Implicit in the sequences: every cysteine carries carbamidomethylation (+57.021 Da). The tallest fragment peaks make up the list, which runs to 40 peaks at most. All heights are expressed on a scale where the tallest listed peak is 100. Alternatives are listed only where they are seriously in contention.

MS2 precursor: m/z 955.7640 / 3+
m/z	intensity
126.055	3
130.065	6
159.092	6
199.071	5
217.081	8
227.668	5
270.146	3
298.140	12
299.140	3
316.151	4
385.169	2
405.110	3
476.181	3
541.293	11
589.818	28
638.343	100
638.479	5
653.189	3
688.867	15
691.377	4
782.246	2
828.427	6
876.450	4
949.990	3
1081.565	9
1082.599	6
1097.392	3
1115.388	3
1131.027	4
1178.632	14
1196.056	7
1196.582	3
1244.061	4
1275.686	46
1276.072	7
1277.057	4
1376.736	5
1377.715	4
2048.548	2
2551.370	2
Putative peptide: DTVCEDM(ox)TFSTWTPPPGVHSQTLSR
Match probability: 0.90
Molecular formula: C122H185N33O43S2
Mass error: -1.5 ppm
Intensity explained: 79%
Cleavages seen: 11 of 24
Order not fixed by the main ion series: D1-T2, D6-F9, S10-W12, P16-V18, S20-R25
Fragment annotation:
- 159.092: immonium W
- 199.071: b2-H2O
- 217.081: b2
- 298.140: b3-H2O
- 316.151: b3
- 405.110: internal-CED
- 476.181: b4
- 541.293: y10(2+)
- 589.818: y11(2+)
- 638.343: y12(2+)
- 688.867: y13(2+)
- 691.377: y6
- 828.427: y7
- 1081.565: y10
- 1097.392: b9-H2O
- 1115.388: b9
- 1131.027: y20(2+)
- 1178.632: y11
- 1275.686: y12
- 1376.736: y13

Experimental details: The sample was prepared from Homo sapiens. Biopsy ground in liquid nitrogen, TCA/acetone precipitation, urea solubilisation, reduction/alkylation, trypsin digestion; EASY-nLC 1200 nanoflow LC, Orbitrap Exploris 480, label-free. Sample details: material: colon biopsy tissue; clinical group: severe ulcerative colitis; treatment: none (no infliximab history). The digest was prepared with trypsin. Data were collected with HCD fragmentation on Orbitrap Exploris 480.